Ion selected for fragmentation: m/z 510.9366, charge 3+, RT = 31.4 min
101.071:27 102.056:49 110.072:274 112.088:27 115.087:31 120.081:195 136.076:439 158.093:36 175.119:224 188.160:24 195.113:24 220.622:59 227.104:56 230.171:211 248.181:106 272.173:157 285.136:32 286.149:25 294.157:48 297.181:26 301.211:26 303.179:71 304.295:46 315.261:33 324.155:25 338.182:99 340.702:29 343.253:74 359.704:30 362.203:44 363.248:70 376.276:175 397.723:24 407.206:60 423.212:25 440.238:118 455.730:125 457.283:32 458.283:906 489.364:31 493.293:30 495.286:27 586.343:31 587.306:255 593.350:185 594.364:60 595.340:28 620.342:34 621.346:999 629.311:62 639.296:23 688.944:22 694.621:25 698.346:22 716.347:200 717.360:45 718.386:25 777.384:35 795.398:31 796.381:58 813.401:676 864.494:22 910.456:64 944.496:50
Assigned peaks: 175.119 y1, 303.179 y2, 440.238 y3, 220.622 y3^2, 587.306 y4, 294.157 y4^2, 716.347 y5, 813.401 y6, 407.206 y6^2, 910.456 y7, 455.730 y7^2, 343.253 b1, 458.283 b2, 621.346 b3, 944.496 b6, 158.093 y1-NH3, 286.149 y2-NH3, 423.212 y3-NH3, 795.398 y6-H2O, 796.381 y6-NH3, 315.261 a1, 593.350 a3, 195.113 int. PP, 227.104 int. PE, 285.136 int. FH, 324.155 int. PPE, 101.071 immonium Q, 102.056 immonium E, 110.072 immonium H, 112.088 immonium R-NH3, 120.081 immonium F, 136.076 immonium Y, 230.171 tag ion
Best candidate: [+229.1629]-IDYPPEFHQR
Probability correct: 99%
Chemical formula: C68[13C]4H104N17[15N]O19
Calculated monoisotopic mass: 1529.7830 Da
Backbone bonds with an ion: 9 of 9
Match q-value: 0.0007
Measured neutral mass: 1529.788 Da
Order not shown by the fragments: none

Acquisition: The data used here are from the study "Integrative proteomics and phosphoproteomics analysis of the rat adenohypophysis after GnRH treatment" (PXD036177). The sample derives from Rattus norvegicus. Enzyme: trypsin. Acquired on Q Exactive HF with HCD.